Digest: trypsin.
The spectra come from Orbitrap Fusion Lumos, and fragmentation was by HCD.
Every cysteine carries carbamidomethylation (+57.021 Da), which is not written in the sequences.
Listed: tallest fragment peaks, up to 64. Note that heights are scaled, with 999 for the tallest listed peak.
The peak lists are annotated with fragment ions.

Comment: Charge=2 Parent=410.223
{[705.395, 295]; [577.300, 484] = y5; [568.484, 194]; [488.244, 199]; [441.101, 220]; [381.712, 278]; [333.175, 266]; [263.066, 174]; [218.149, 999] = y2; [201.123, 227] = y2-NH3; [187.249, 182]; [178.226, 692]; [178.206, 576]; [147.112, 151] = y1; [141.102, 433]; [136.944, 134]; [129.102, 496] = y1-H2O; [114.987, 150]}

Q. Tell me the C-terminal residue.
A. Lysine, symbol K.

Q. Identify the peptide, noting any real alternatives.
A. KNMDLAK
ID confidence: probable
Alternatives: -

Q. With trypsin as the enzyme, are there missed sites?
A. Missed cleavages: 1; C-terminal to K1.

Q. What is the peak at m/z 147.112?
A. For m/z 147.112, the assignment is y1: the last residue (K), charge 1+.